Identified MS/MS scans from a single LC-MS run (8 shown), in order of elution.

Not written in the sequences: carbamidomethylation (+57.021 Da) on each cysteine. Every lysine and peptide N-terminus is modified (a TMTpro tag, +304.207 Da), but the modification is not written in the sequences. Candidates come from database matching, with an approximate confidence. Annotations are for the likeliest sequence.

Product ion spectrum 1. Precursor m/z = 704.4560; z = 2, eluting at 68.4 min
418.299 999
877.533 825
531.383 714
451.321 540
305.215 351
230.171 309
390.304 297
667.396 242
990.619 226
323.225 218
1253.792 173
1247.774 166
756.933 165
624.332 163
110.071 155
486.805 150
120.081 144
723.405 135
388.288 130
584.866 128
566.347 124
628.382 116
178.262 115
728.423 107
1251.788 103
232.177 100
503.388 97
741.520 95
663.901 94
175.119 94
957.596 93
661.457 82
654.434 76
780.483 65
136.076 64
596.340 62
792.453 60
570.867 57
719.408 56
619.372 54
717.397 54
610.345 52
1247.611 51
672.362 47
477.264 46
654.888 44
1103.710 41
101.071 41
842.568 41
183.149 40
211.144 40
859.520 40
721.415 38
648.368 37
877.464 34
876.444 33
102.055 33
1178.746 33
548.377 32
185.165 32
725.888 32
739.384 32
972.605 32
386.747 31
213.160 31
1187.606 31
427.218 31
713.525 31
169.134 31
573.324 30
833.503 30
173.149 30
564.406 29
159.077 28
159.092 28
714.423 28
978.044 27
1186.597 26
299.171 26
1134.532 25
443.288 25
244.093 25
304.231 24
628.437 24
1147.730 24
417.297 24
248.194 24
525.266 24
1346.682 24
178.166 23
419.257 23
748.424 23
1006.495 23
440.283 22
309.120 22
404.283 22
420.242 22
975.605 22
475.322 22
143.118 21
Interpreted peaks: y1 (451.32) | y2 (566.35) | y3 (667.40) | y4 (780.48) | y5 (877.53) | y6 (990.62) | b1 (418.30) | b2 (531.38) | b3 (628.44) | b4 (741.52) | b5 (842.57) | b6 (957.60) | y5-18 (859.52) | y6-18 (972.61) | y6-18^2 (486.81) | a1 (390.30) | a2 (503.39) | a4 (713.53) | int(LP-28) (183.15) | int(LP) (211.14) | int(PLTD) (427.22) | tag ion (305.22)
Interpretation: LLPLTDK
Match probability: 99%
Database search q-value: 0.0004
Taxon: Mus musculus
Precursor neutral mass: 1406.897 Da

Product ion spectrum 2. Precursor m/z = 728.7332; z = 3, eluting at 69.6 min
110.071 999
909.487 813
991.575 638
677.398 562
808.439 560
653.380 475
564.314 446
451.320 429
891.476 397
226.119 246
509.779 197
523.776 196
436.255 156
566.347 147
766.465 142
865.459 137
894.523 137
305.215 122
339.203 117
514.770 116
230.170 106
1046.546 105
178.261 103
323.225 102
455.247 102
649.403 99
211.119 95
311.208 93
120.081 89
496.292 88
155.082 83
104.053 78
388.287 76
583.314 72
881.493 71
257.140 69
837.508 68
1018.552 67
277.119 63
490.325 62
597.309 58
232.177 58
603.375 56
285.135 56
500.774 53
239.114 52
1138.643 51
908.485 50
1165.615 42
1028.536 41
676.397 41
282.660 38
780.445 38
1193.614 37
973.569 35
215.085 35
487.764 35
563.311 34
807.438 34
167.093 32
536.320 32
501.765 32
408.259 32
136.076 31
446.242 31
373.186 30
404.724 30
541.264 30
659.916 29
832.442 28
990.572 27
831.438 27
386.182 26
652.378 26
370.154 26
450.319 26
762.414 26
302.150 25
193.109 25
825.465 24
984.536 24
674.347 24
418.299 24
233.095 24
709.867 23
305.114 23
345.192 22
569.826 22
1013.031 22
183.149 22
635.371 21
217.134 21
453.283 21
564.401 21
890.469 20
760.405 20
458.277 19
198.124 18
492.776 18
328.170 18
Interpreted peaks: y1 (451.32) | y2 (566.35) | y3 (653.38) | y4 (766.47) | y5 (837.51) | y6 (894.52) | y7 (991.58) | y7^2 (496.29) | y8 (1138.64) | y8^2 (569.83) | b1 (436.26) | b2 (564.31) | b3 (677.40) | b4 (808.44) | b5 (909.49) | b6 (1046.55) | b6^2 (523.78) | b7 (1193.61) | b7^2 (597.31) | b9^2 (674.35) | b10^2 (709.87) | y3-18 (635.37) | y7-18 (973.57) | b5-18 (891.48) | b6-18 (1028.54) | b6-18^2 (514.77) | a1 (408.26) | a2 (536.32) | a3 (649.40) | a4 (780.45) | a5 (881.49) | a6 (1018.55) | a7 (1165.62) | int(PG) (155.08) | int(TH-28) (211.12) | int(MT-18) (215.09) | int(PGA) (226.12) | int(MT) (233.10) | int(TH) (239.11) | int(HF-28) (257.14) | int(HF) (285.14) | int(FPG) (302.15) | int(PGAI) (339.20) | int(MTH) (370.15) | int(FPGA) (373.19) | int(THF) (386.18) | int(PGAISD) (541.26) | imm(M) (104.05) | imm(H) (110.07) | imm(F) (120.08) | tag ion (305.22)
Interpretation: MQIMTHFPGAISDK
Match probability: 99%
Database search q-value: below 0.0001
Taxon: Mus musculus
Precursor neutral mass: 2183.178 Da

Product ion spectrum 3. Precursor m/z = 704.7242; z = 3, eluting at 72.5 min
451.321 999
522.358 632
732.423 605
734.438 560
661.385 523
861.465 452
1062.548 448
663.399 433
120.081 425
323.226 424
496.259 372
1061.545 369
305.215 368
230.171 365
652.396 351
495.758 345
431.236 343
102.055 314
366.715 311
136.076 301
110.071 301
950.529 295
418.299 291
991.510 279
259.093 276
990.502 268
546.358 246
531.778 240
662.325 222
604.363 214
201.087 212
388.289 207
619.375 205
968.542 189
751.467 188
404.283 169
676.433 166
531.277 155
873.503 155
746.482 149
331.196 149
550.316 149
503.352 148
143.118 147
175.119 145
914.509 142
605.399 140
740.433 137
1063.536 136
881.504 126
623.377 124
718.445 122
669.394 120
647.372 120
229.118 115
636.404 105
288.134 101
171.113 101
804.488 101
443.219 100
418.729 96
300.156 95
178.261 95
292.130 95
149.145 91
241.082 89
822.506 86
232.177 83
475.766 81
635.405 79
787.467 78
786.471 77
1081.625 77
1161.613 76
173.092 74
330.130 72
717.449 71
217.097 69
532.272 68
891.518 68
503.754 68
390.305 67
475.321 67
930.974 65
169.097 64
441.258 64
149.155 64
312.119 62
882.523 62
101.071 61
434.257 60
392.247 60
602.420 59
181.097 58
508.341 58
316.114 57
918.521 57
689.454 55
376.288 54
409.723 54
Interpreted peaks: y1 (451.32) | y2 (522.36) | y3 (669.39) | y4 (740.43) | b1 (392.25) | b3 (550.32) | b4 (663.40) | b5 (734.44) | b6 (881.50) | b7 (968.54) | b8 (1081.63) | y3-64 (605.40) | y4-64 (676.43) | y5-64 (804.49) | b7-18 (950.53) | a4 (635.41) | imm(Q) (101.07) | imm(F) (120.08) | imm(Y) (136.08) | tag ion (305.22)
Interpretation: STGLAFSLYQAM(ox)AK
Match probability: 90%
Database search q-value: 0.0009
Taxon: Mus musculus
Precursor neutral mass: 2111.151 Da

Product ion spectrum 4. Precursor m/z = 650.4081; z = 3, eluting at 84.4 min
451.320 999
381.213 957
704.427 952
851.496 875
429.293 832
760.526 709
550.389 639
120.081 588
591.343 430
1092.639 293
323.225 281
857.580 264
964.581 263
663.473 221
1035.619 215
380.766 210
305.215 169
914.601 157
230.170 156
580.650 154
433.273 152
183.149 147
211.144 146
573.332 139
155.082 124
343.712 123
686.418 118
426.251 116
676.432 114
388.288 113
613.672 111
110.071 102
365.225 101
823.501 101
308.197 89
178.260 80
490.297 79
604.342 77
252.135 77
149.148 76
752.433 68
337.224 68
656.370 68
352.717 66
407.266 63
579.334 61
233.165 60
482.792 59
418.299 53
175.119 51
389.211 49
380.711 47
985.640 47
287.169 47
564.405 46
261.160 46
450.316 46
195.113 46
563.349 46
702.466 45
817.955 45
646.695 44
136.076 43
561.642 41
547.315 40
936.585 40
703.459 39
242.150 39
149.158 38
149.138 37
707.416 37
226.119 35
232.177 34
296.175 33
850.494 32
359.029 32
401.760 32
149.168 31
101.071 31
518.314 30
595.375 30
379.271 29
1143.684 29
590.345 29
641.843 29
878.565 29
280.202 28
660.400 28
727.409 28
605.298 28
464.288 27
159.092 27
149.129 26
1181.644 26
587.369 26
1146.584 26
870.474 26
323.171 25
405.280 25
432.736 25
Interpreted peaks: y1 (451.32) | y2 (550.39) | y3 (663.47) | y4 (760.53) | y4^2 (380.77) | y5 (857.58) | y5^2 (429.29) | y6 (914.60) | y7 (985.64) | b1 (433.27) | b2 (490.30) | b3 (591.34) | b4 (704.43) | b5 (851.50) | b6 (964.58) | b7 (1035.62) | b8 (1092.64) | b3-18 (573.33) | b4-18 (686.42) | a1 (405.28) | a3 (563.35) | a4 (676.43) | a5 (823.50) | a6 (936.59) | int(GP) (155.08) | int(PL-28) (183.15) | int(PP) (195.11) | int(PL) (211.14) | int(AGP) (226.12) | int(IF-28) (233.17) | int(LAG) (242.15) | int(GPP) (252.14) | int(IF) (261.16) | int(PPL) (308.20) | int(AGPP) (323.17) | int(PPLV) (407.27) | imm(Q) (101.07) | imm(F) (120.08) | tag ion (305.22)
Interpretation: QGTIFLAGPPLVK
Match probability: 99%
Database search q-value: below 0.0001
Taxon: Mus musculus
Precursor neutral mass: 1948.202 Da

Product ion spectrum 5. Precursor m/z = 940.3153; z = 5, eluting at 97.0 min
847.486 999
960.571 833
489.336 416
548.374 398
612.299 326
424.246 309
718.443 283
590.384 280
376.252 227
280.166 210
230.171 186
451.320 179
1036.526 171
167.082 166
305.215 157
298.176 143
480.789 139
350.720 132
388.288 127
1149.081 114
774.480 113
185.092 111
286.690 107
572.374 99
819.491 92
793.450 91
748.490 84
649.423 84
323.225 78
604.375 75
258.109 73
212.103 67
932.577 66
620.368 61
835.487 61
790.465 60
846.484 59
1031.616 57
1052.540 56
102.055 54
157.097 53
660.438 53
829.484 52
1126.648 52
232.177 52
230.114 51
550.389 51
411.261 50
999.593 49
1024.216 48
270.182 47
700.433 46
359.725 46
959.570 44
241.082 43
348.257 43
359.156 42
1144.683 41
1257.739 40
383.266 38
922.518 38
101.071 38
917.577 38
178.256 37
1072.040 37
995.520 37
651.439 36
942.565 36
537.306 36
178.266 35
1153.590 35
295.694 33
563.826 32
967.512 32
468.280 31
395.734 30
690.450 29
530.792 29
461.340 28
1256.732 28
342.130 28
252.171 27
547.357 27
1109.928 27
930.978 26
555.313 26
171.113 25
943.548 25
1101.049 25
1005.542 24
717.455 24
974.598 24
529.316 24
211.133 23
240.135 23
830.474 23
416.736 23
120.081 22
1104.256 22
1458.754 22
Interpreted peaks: y1 (451.32) | y2 (548.37) | y3 (649.42) | y5 (835.49) | y6 (995.52) | y7 (1052.54) | y8 (1153.59) | y9^2 (793.45) | y11^2 (930.98) | y13^2 (1036.53) | y14^2 (1072.04) | y16^2 (1149.08) | y19^3 (967.51) | y21^3 (1024.22) | y24^3 (1109.93) | b1 (376.25) | b2 (489.34) | b3 (590.38) | b4 (718.44) | b5 (847.49) | b6 (960.57) | b9 (1257.74) | b3-18 (572.37) | b4-18 (700.43) | b6-18 (942.57) | b6-17 (943.55) | b8-18 (1126.65) | a1 (348.26) | a2 (461.34) | a4 (690.45) | a5 (819.49) | a6 (932.58) | int(PS-28) (157.10) | int(PS-18) (167.08) | int(LG) (171.11) | int(PS) (185.09) | int(NP) (212.10) | int(TQ) (230.11) | int(QE) (258.11) | int(LPS-18) (280.17) | int(LPS) (298.18) | int(TQE) (359.16) | int(LPSL) (411.26) | int(PSLLG) (468.28) | int(KN) (547.36) | int(PSLLGS) (555.31) | int(GKN) (604.38) | int(GLGK) (660.44) | int(LGKN) (717.46) | imm(Q) (101.07) | imm(E) (102.06) | tag ion (305.22)
Interpretation: AITQELPSLLGSIGLGKNPGAPNCDKTGCGETPK
Match probability: 90%
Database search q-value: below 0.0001
Taxon: Mus musculus
Precursor neutral mass: 4696.540 Da

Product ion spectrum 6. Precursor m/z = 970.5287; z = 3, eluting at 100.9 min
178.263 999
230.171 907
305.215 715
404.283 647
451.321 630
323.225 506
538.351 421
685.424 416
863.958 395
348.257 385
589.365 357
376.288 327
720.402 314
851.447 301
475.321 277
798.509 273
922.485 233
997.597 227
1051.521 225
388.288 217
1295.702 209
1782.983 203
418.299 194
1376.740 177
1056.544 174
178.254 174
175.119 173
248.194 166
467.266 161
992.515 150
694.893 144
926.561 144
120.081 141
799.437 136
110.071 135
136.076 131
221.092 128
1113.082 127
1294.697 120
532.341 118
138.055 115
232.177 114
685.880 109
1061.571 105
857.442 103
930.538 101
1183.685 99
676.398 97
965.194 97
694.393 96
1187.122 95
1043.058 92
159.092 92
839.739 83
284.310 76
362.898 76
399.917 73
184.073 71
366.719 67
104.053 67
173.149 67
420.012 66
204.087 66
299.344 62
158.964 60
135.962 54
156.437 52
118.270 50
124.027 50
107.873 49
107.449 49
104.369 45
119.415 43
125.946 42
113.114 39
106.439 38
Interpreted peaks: y1 (451.32) | y2 (538.35) | y3 (685.42) | y4 (798.51) | y5 (926.56) | y6 (997.60) | y7 (1183.69) | b1 (404.28) | b2 (475.32) | b3 (589.37) | b4 (720.40) | b5 (851.45) | b6 (922.49) | b7 (1051.52) | b10^2 (799.44) | b11^2 (863.96) | b13^2 (992.52) | b14^2 (1056.54) | b15^2 (1113.08) | y8-18 (1294.70) | y8-17 (1295.70) | a1 (376.29) | int(EGGK) (676.40) | imm(M) (104.05) | imm(F) (120.08) | imm(W) (159.09) | tag ion (305.22)
Interpretation: VANMMAEGGKEWAQIFSK
Match probability: 90%
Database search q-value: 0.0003
Taxon: Mus musculus
Precursor neutral mass: 2908.564 Da

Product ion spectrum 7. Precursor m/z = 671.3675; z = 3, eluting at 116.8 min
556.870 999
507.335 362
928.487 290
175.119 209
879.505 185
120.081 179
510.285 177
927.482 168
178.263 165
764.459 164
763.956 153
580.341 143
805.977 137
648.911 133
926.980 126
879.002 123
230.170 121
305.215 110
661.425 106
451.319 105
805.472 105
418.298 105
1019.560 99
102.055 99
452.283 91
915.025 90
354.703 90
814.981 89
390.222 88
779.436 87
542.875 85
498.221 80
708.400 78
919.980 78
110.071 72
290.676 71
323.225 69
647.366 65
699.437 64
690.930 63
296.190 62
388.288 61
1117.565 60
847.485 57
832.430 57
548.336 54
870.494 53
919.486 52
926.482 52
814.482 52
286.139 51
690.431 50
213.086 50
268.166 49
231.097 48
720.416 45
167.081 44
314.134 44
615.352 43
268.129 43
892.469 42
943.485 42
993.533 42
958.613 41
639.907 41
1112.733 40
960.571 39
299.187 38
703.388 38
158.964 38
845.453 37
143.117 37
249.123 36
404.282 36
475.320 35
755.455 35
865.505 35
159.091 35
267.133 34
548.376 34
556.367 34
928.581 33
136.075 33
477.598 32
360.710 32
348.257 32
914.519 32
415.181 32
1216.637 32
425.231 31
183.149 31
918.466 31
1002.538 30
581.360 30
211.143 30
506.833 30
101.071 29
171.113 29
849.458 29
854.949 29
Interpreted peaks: y1 (175.12) | y4^2 (296.19) | y5 (720.42) | y5^2 (360.71) | y6 (849.46) | y6^2 (425.23) | y8 (1019.56) | y8^2 (510.29) | b1 (452.28) | b2 (580.34) | b3 (708.40) | b4 (779.44) | b6 (993.53) | b13^2 (919.49) | y5-17 (703.39) | y6-17 (832.43) | y8-17 (1002.54) | y9-17 (1117.57) | y10-17 (1216.64) | imm(Q) (101.07) | imm(E) (102.06) | imm(F) (120.08) | tag ion (305.22) | b13^2 isotope (919.98)
Interpretation: FQQAVDAVEEFLRR
Match probability: 99%
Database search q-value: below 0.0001
Taxon: Mus musculus
Precursor neutral mass: 2011.081 Da

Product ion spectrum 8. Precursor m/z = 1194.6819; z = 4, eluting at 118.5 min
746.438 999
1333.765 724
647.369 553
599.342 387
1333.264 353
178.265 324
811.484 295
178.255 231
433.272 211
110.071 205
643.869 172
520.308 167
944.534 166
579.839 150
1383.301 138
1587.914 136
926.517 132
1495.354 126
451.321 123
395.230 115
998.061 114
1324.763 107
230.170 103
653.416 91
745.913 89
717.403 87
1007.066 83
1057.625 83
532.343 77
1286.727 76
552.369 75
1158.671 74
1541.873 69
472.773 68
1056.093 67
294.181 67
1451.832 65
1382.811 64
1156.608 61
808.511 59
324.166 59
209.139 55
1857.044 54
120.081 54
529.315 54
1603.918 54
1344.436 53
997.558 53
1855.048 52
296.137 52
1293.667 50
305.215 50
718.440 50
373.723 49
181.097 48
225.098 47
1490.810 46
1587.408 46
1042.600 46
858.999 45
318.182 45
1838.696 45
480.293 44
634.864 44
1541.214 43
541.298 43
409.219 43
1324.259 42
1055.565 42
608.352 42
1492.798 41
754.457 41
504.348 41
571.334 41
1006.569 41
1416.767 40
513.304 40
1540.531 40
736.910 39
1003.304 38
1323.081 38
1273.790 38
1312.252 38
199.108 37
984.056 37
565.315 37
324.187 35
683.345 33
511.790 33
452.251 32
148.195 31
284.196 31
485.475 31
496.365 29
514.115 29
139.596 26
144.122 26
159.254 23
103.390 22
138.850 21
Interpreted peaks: y1 (451.32) | y2 (552.37) | y3 (653.42) | y4 (754.46) | y5 (811.48) | y6 (926.52) | y7 (1055.57) | y8 (1156.61) | y9 (1293.67) | y22^2 (1333.26) | y23^2 (1382.81) | b1 (433.27) | b2 (532.34) | b3 (647.37) | b4 (746.44) | b6 (944.53) | b7 (1057.63) | b8 (1158.67) | b10 (1286.73) | b12 (1490.81) | b13 (1603.92) | b17^2 (1006.57) | b18^2 (1056.09) | y22-18^2 (1324.26) | y22-17^2 (1324.76) | b11-17 (1416.77) | b16-18 (1857.04) | b17-18^2 (997.56) | b17-17^2 (998.06) | a2 (504.35) | a4 (718.44) | int(PT-18) (181.10) | int(PT) (199.11) | int(SH) (225.10) | int(GIL) (284.20) | int(ASH) (296.14) | int(FGI) (318.18) | int(SHV) (324.17) | int(LASH) (409.22) | int(PTLTGA) (541.30) | imm(H) (110.07) | imm(F) (120.08) | tag ion (305.22) | b17^2 isotope (1007.07) | y22^2 isotope (1333.77) | y23^2 isotope (1383.30)
Interpretation: QVDVPTLTGAFGILASHVPTLQVLRPGLVVVHTEDGTTTK
Match probability: 99%
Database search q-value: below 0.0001
Taxon: Mus musculus
Precursor neutral mass: 4774.698 Da

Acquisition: This one is from Mus musculus. Experimental condition: material: heart. Digestion protease: trypsin. Precursors were fragmented using HCD; instrument: Orbitrap Fusion Lumos.